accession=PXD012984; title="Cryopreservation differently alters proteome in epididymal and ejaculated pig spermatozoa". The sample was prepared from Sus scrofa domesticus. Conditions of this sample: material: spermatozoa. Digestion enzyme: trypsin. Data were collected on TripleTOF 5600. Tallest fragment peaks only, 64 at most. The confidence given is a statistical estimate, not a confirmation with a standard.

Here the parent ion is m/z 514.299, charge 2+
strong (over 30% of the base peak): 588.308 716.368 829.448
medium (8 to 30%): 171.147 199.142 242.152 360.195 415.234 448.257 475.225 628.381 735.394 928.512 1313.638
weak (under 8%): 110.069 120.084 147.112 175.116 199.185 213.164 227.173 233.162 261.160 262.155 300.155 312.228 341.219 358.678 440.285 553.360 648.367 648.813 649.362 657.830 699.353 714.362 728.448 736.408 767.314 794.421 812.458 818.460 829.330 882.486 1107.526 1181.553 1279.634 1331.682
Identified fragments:
* 175.116 = y1+ +R
* 360.195 = y3+ +NA
* 475.225 = y4+ +D
* 588.308 = y5+ +I
* 716.368 = y6+ +Q
* 829.448 = y7+ +L
* 415.234 = y7++
* 928.512 = y8+ +V
* 199.142 = b2+ +VV
* 312.228 = b3+ +L
* 440.285 = b4+ +Q
* 699.353 = y6-NH3+
* 171.147 = a2+
* 341.219 = int(VLQ)
Candidate peptides:
#1 VVLQIDNAR [confident]
Formula: C44H78N14O14 | Calculated mass: 1026.5822 Da | Share of listed intensity explained: 64% | Bond coverage: 7 of 8 | Neutral mass: 1026.583 Da | Order not fixed by the main ion series: N7-A8